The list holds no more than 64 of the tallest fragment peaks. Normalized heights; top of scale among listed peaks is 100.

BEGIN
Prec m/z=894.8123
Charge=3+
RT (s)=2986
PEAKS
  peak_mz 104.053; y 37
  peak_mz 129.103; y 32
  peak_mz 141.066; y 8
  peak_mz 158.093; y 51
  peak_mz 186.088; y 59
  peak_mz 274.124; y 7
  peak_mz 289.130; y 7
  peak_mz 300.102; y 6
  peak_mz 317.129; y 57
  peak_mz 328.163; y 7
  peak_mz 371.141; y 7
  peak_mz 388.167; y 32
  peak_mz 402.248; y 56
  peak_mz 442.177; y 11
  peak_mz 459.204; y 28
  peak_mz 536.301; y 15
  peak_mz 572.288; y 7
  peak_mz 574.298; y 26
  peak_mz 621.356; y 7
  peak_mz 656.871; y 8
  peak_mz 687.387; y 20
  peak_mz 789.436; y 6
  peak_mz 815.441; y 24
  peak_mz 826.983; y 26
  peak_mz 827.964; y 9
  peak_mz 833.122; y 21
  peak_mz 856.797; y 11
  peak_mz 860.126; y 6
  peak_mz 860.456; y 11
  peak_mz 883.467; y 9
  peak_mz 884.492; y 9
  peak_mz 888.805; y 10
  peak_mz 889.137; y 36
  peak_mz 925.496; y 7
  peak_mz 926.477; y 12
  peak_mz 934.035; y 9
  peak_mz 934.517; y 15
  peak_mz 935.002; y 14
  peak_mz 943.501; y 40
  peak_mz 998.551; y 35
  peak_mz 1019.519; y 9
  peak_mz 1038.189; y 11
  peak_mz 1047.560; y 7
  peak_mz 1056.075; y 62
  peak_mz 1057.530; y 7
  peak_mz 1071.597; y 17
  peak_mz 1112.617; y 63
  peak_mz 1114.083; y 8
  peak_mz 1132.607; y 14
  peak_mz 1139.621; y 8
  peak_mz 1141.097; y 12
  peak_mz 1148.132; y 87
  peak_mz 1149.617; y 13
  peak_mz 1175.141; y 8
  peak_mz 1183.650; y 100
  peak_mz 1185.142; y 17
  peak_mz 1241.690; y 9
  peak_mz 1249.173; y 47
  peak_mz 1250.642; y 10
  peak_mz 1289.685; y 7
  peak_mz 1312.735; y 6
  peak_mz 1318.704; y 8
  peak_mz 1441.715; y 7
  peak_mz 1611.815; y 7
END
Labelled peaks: 402.25 [y4], 574.30 [y6 +GD], 687.39 [y7 +L], 815.44 [y8 +Q], 943.50 [y9 +Q], 1071.60 [y10 +K], 536.30 [y10++], 1241.69 [y12 +GL], 621.36 [y12++], 1312.74 [y13 +A], 656.87 [y13++], 826.98 [y16++ +RLA], 884.49 [y17++ +D], 934.04 [y18++ +V], 998.55 [y19++ +E], 1056.08 [y20++ +D], 1112.62 [y21++ +I], 1148.13 [y22++ +A], 1183.65 [y23++ +A], 789.44 [y23+++], 1249.17 [y24++ +M], 856.80 [y25+++ +A], 186.09 [b2 +NA], 317.13 [b3 +M], 388.17 [b4 +A], 459.20 [b5 +A], 572.29 [b6 +I], 1441.72 [b14], 1611.82 [b16 +GL], 1141.10 [b22++], 925.50 [y9-H2O], 926.48 [y9-NH3], 1047.56 [y20-NH3++], 1139.62 [y22-NH3++], 1175.14 [y23-NH3++], 300.10 [b3-NH3], 371.14 [b4-NH3], 442.18 [b5-NH3], 158.09 [a2], 888.81 [parent-H2O+++], 889.14 [parent-NH3+++], 274.12 [int AMA], 104.05 [immonium M]
Best match: NAMAAIDEVDRLAAGLKQQLGDLGGR
Confidence in the match: 0.99
Alternative assignments: none in contention
Elemental formula: C112H192N36O38S; Precursor error: +8.6 ppm; Organism: Nitratidesulfovibrio vulgaris; Neutral mass: 2681.415 Da; Order not shown by the fragments: R11-A13, G15-L16, G21-D22, L23-R26

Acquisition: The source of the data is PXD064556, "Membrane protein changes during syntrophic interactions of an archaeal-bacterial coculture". The study covers Nitratidesulfovibrio vulgaris str. Hildenborough and Methanococcus maripaludis S2. Recorded for this sample: material: whole cells; medium: CCMA medium, anaerobic, 37 °C; time: stationary phase. Digested with trypsin. The fragmentation method was HCD, and the measurements were made on Orbitrap Exploris 480.